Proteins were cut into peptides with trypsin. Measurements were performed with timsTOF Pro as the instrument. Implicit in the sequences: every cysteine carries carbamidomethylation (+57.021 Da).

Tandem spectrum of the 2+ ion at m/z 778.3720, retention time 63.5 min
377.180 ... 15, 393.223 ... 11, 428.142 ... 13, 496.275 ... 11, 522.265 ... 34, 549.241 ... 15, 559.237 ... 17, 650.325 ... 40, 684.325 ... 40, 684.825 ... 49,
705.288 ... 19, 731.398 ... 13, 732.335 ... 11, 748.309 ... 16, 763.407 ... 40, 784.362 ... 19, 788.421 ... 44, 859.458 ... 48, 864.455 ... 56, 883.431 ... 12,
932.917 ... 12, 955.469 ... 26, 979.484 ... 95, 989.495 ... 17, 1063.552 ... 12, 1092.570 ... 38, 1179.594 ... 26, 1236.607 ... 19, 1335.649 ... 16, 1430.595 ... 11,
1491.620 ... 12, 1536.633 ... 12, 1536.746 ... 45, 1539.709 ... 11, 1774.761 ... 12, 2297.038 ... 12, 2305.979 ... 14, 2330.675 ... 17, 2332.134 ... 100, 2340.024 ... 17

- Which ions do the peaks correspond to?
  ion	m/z
y3 +FAR	393.223
y4 +E	522.265
y5 +Q	650.325
y6 +I	763.407
y7 +T	864.455
y8 +D	979.484
y9 +L	1092.570
y10 +S	1179.594
y12-H2O	1335.649
b6-H2O	559.237

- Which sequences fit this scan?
  DSSSSLDTIQEFAR
Estimated confidence: 90%
Next best: -

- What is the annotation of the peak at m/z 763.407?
  The peak at m/z 763.407 is y6: the last 6 residues (IQEFAR), charge 1+.

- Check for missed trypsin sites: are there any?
  Missed cleavages: none.